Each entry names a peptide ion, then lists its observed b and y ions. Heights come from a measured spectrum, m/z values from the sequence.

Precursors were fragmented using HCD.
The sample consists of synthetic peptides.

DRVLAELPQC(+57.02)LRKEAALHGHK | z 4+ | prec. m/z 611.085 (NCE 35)
147.113 3091 "y1"
272.135 353 "b2"
284.172 874 "y2"
341.193 1306 "y3"
478.252 671 "y4"
484.288 974 "b4"
548.963 2054 "y14^3"
555.325 2610 "b5"
591.336 553 "y5"
653.351 433 "y17^3"
684.367 9999 "b6"
710.385 1750 "y12^2"
774.415 1872 "y13^2"
790.440 369 "b13^2"
797.452 2619 "b7"
822.941 6303 "y14^2"

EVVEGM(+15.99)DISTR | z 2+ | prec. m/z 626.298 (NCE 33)
175.119 1444 "y1"
229.118 9550 "b2"
276.167 691 "y2"
328.187 1082 "b3"
363.199 4860 "y3"
369.676 242 "y6^2"
398.187 243 "y7^2"
457.229 304 "b4"
476.283 3088 "y4"
512.242 851 "y9^2"
591.310 3269 "y5"
738.345 1313 "y6"
795.367 9999 "y7"
924.409 8861 "y8"
1023.478 4604 "y9"

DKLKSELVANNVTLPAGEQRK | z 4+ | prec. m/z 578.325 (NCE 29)
147.113 487 "y1"
216.140 123 "y3^2"
244.129 607 "b2"
309.172 213 "y5^2"
344.690 157 "y6^2"
357.213 600 "b3"
393.217 9149 "y7^2"
404.891 209 "b11^3"
404.895 209 "y11^3"
407.737 929 "b7^2"
431.272 591 "y3"
442.909 146 "y12^3"
449.759 1660 "y8^2"
457.271 1123 "b8^2"
466.588 166 "y13^3"
471.596 804 "b13^3"
485.308 367 "b4"
492.790 805 "b9^2"
500.283 3571 "y9^2"
549.811 2937 "b10^2"
549.817 2937 "y10^2"
584.328 164 "b17^3"
606.833 5009 "b11^2"
606.838 5009 "y11^2"
617.337 1274 "y5"
656.367 1113 "b12^2"
663.860 2612 "y12^2"
688.374 1103 "y6"
689.723 329 "y19^3"
699.378 3791 "y13^2"
701.383 656 "b6"
706.891 643 "b13^2"
748.913 704 "y14^2"
785.426 9999 "y7"
805.455 222 "y15^2"
814.467 1881 "b7"
898.510 1065 "y8"
913.535 1420 "b8"
984.572 515 "b9"
999.558 1604 "y9"
1098.615 328 "b10"
1098.627 328 "y10"

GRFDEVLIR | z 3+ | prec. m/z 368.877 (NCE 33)
175.119 3942 "y1"
201.147 302 "y3^2"
214.130 787 "b2"
288.203 4819 "y2"
361.198 355 "b3"
401.287 9999 "y3"
476.225 6742 "b4"
500.355 1589 "y4"
605.268 7446 "b5"
629.398 139 "y5"
704.336 928 "b6"

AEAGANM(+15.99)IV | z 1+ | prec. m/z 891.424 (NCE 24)
201.087 75 "b2"
272.124 114 "b3"
329.146 108 "b4"
378.206 965 "y3"
400.183 370 "b5"
492.249 3078 "y4"
514.226 1633 "b6"
563.286 528 "y5"
620.307 1777 "y6"
661.261 6713 "b7"
691.344 4865 "y7"
774.345 9999 "b8"
820.387 117 "y8"

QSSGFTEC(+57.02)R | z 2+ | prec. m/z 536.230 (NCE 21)
175.119 496 "y1"
216.098 1725 "b2"
283.124 24 "y4^2"
303.130 266 "b3"
335.150 2195 "y2"
356.658 500 "y5^2"
360.151 148 "b4"
385.169 330 "y6^2"
428.685 1618 "y7^2"
464.192 3012 "y3"
472.201 330 "y8^2"
507.220 276 "b5"
565.240 9999 "y4"
608.267 50 "b6"
712.308 1593 "y5"
737.310 171 "b7"
769.330 1824 "y6"
856.362 3178 "y7"
943.394 768 "y8"

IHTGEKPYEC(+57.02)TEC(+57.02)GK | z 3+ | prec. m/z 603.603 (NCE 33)
147.113 1080 "y1"
204.134 1443 "y2"
251.150 9999 "b2"
352.198 967 "b3"
364.165 2197 "y3"
493.208 633 "y4"
528.261 332 "b9^2"
538.262 556 "b5"
572.226 1858 "y9^2"
594.255 1052 "y5"
636.273 1810 "y10^2"
666.357 332 "b6"
723.322 550 "b12^2"
729.305 2483 "y12^2"
754.286 1678 "y6"
779.829 8495 "y13^2"
848.359 652 "y14^2"
883.328 2256 "y7"
1046.392 1327 "y8"
1143.445 6142 "y9"
1271.539 263 "y10"

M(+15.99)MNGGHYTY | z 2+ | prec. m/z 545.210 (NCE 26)
182.081 9999 "y1"
279.083 3708 "b2"
283.129 4133 "y2"
322.618 381 "b6^2"
404.149 2198 "b7^2"
454.673 4038 "b8^2"
583.251 672 "y4"
644.228 1994 "b6"
697.294 1566 "y6"
807.291 2182 "b7"
811.337 7065 "y7"
908.339 866 "b8"

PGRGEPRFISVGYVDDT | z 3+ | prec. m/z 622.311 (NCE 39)
120.066 4572 "y1"
155.081 133 "b2"
235.092 1610 "y2"
311.183 798 "b3"
375.704 1415 "b7^2"
449.238 795 "b8^2"
497.247 4433 "b5"
505.780 279 "b9^2"
549.296 1982 "b10^2"
598.830 843 "b11^2"
627.341 9999 "b12^2"
636.317 221 "y11^2"
708.873 3962 "b13^2"
750.401 218 "b7"
758.407 561 "b14^2"
815.920 2104 "b15^2"
873.434 963 "b16^2"
1253.675 321 "b12"

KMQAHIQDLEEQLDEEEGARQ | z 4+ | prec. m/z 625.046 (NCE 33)
147.076 3994 "y1"
216.122 115 "y4^2"
230.123 184 "b4^2"
260.143 95 "b2"
280.643 108 "y5^2"
298.652 76 "b5^2"
303.178 2352 "y2"
345.164 98 "y6^2"
355.194 73 "b6^2"
355.855 65 "b9^3"
374.215 1194 "y3"
388.201 377 "b3"
398.869 61 "b10^3"
409.686 116 "y7^2"
431.236 9999 "y4"
441.884 184 "b11^3"
459.238 426 "b4"
476.737 3628 "b8^2"
484.570 132 "b12^3"
522.264 79 "b13^3"
523.741 129 "y9^2"
533.279 4502 "b9^2"
560.279 7499 "y5"
596.297 1147 "b5"
597.800 7734 "b10^2"
662.322 6410 "b11^2"
689.321 4406 "y6"
709.381 1267 "b6"
726.351 4729 "b12^2"
782.893 737 "b13^2"
818.364 2795 "y7"
837.440 686 "b7"
840.406 1020 "b14^2"
904.928 297 "b15^2"
933.391 3025 "y8"
952.467 657 "b8"
969.449 107 "b16^2"
1046.475 598 "y9"
1065.551 689 "b9"
1194.594 510 "b10"
1323.636 105 "b11"

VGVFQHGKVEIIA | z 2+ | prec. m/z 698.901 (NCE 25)
157.097 139 "b2"
203.139 1268 "y2"
256.166 575 "b3"
316.223 187 "y3"
445.266 157 "y4"
476.772 164 "b9^2"
497.788 193 "y9^2"
531.293 228 "b5"
541.293 2057 "b10^2"
571.322 514 "y10^2"
597.835 9999 "b11^2"
620.856 248 "y11^2"
649.367 263 "y12^2"
654.377 8661 "b12^2"
668.352 724 "b6"
729.451 405 "y7"
853.468 528 "b8"
866.509 746 "y8"
952.536 425 "b9"
1081.579 1030 "b10"
1194.663 1308 "b11"

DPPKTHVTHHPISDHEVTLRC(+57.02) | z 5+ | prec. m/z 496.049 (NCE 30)
179.048 4995 "y1"
335.150 1999 "y2"
442.887 4536 "y11^3"
448.234 2673 "y3"
454.242 684 "b12^3"
457.729 1382 "y7^2"
488.574 1994 "y12^3"
549.281 9999 "y4"
558.759 2090 "y9^2"
567.281 7138 "b15^3"
567.942 1046 "y14^3"
575.791 1235 "b10^2"
615.301 1669 "y10^2"
648.350 5908 "y5"
663.827 6703 "y11^2"
676.341 1233 "b6"
680.334 1063 "y17^3"
724.376 1781 "b13^2"
732.357 1207 "y12^2"
777.392 2402 "y6"

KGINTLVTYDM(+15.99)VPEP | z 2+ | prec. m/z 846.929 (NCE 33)
116.071 4838 "y1"
342.166 9999 "y3"
413.251 511 "b4"
514.298 510 "b5"
627.382 1555 "b6"
726.451 5537 "b7"
827.499 1965 "b8"
990.562 1529 "b9"
1105.589 2817 "b10"
1252.624 2275 "b11"
1351.693 1199 "b12"

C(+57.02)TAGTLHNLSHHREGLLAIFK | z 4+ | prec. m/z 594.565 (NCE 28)
147.113 1197 "y1"
262.086 1711 "b2"
294.181 1193 "y2"
333.123 355 "b3"
371.171 173 "b7^2"
428.193 176 "b8^2"
545.642 162 "y14^3"
591.329 1164 "y15^3"
592.351 575 "y10^2"
629.023 590 "y16^3"
633.320 126 "b17^3"
656.999 757 "b18^3"
660.880 469 "y11^2"
662.706 575 "y17^3"
681.713 3361 "y18^3"
704.396 1088 "y12^2"
705.392 9999 "y19^3"
739.075 2391 "y20^3"
760.938 640 "y13^2"
817.960 1637 "y14^2"
886.489 660 "y15^2"
984.995 695 "b18^2"
1041.537 163 "b19^2"